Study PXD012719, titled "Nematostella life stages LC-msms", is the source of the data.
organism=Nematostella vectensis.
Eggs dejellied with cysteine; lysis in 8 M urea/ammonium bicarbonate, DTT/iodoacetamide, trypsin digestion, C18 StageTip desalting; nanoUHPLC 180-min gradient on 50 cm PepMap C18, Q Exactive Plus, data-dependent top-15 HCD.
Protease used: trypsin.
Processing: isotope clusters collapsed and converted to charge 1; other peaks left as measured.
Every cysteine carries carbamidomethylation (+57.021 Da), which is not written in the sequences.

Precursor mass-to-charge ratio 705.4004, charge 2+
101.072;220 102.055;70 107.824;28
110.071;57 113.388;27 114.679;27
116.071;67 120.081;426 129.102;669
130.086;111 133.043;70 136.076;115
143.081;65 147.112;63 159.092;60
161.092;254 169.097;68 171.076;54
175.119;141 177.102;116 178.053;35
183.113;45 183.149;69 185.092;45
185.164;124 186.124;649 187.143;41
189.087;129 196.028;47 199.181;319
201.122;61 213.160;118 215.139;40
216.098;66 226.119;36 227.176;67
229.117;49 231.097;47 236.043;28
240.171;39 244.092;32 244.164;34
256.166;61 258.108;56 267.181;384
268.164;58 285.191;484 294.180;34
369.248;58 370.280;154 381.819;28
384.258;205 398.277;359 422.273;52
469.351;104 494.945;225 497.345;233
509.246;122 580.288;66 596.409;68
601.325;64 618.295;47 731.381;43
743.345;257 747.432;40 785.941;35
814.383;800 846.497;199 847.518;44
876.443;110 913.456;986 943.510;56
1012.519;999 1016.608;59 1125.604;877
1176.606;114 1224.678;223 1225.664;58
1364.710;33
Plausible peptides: {"GKVIVVAYANYGR": 0.99}
Elemental formula: C65H104N18O17; Precursor mass error: +2.5 ppm; Order taken from the database: G1-K2, N10-G12
What each peak is: Y immonium (136.076) | b2-NH3 (169.097) | y1 (175.119) | int. VI-CO (185.164) | b2 (186.124) | int. VI (213.160) | b3-H2O (267.181) | b3-NH3 (268.164) | b3 (285.191) | a4 (370.280) | b4 (398.277) | a5 (469.351) | b5 (497.345) | y4 (509.246) | y5 (580.288) | b6 (596.409) | y6 (743.345) | y7 (814.383) | y8 (913.456) | y9 (1012.519) | y10 (1125.604) | y11 (1224.678)